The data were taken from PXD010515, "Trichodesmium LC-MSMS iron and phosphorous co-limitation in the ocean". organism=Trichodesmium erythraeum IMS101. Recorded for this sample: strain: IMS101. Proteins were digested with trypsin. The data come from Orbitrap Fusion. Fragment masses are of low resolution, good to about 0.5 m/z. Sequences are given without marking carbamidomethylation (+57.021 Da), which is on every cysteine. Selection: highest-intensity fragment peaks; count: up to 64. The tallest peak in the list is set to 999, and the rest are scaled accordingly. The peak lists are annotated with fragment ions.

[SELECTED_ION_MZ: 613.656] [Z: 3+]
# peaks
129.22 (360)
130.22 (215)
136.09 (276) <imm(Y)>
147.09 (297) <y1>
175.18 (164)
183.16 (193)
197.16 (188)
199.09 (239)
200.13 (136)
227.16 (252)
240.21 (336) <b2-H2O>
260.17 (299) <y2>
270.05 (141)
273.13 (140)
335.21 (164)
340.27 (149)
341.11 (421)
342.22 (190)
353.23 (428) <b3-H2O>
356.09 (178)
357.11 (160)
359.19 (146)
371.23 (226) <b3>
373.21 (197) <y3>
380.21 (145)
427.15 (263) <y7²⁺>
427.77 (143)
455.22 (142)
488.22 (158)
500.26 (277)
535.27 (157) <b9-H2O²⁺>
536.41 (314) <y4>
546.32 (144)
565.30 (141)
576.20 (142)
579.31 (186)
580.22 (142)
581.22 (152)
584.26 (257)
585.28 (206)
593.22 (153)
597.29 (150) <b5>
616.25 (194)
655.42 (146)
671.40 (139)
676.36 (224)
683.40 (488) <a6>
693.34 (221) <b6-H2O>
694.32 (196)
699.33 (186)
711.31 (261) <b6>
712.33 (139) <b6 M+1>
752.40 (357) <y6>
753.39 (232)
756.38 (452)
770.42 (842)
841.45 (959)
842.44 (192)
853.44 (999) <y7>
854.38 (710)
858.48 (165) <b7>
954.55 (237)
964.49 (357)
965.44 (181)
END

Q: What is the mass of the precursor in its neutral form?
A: That works out to 1837.946 Da: (m/z − 1.00728) × 3.

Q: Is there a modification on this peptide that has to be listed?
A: No modification to report.

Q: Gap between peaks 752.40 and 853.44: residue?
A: Peak-to-peak difference 101.04; matches threonine (T), residue mass 101.05.

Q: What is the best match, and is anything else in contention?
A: EKLPENFQTSEYLLK
Match probability: 0.99

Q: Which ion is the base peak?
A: At m/z 853.44 the ion is y7, which denotes the last 7 residues (TSEYLLK), charge 1+.

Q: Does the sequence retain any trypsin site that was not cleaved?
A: The missed-cleavage count is 1, with no cut after K2.

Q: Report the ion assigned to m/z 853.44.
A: At m/z 853.44 the ion is y7, which denotes the last 7 residues (TSEYLLK), charge 1+.